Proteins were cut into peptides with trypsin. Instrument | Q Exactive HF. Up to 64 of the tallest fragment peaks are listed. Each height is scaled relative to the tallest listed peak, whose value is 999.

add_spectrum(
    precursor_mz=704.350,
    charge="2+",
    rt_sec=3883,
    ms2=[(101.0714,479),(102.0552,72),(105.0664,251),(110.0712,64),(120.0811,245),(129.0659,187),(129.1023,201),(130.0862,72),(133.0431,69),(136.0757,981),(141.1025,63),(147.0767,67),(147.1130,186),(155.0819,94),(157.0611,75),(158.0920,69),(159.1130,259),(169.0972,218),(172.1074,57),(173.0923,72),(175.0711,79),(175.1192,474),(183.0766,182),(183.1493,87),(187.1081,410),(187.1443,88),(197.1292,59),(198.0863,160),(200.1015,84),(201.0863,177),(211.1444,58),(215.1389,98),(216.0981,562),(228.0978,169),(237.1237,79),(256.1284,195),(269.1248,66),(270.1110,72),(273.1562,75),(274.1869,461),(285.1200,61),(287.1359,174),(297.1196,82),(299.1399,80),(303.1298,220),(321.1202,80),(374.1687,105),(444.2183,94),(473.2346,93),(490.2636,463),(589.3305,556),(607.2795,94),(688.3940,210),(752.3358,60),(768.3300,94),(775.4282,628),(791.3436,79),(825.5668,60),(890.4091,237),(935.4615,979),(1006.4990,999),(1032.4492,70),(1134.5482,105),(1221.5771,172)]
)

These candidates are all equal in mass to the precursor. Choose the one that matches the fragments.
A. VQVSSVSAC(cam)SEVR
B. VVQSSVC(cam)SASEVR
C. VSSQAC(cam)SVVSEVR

Result: C, VSSQAC(cam)SVVSEVR. How many b and y ions match? 3 for A, 3 for B and 12 for C.

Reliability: 99%
Annotation:
  1006.4990 y9+
  935.4615 y8+
  775.4282 y7+
  216.0981 internal SQ
  589.3305 y5+
  101.0714 immonium Q
  175.1192 y1+
  490.2636 y4+
  274.1869 y2+
  187.1081 b2+
  159.1130 a2+
  303.1298 internal SSQ
  169.0972 b2-H2O+
  688.3940 y6+
  256.1284 b3-H2O+
  287.1359 internal SQA
  1221.5771 y11+
  198.0863 internal SQ-H2O
  1134.5482 y10+
  374.1687 internal SSQA
  473.2346 b5+
  200.1015 internal QA
  175.0711 internal SS
  157.0611 internal SS-H2O
  102.0552 immonium E
  133.0431 immonium C(cam)
  158.0920 y1-NH3+
  147.0767 internal SS-CO
  269.1248 internal SQA-H2O
  285.1200 internal SSQ-H2O
  172.1074 internal QA-CO